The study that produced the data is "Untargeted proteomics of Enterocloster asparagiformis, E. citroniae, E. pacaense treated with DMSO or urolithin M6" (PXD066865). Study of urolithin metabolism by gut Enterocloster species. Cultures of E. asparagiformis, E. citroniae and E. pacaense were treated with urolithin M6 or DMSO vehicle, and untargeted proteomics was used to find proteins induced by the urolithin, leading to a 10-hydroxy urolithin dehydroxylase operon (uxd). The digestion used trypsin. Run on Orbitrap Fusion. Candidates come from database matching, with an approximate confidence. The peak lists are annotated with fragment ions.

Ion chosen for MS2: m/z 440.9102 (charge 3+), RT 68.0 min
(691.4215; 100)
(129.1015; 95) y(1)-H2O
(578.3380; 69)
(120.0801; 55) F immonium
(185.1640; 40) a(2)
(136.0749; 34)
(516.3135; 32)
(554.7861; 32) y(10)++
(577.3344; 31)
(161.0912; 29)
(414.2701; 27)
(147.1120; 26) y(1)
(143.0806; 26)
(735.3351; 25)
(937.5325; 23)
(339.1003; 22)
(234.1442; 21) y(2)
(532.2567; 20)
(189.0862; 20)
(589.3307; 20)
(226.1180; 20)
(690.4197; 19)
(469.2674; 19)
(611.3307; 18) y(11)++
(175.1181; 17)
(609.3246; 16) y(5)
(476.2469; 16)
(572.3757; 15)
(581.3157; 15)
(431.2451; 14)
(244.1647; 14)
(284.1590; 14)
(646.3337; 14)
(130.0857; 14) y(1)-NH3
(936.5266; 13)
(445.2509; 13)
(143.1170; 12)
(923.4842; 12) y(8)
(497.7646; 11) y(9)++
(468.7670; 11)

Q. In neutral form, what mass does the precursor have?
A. The neutral mass is 1319.709 Da, from (m/z − 1.00728) × 3.

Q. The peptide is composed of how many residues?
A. Residues: 12.

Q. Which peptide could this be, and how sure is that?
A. VINADAKDFISK (confident)

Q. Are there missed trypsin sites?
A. The number of missed sites is 1: after K7.

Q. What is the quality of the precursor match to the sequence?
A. Theoretical m/z = 440.9101, thus error = +0.2 ppm.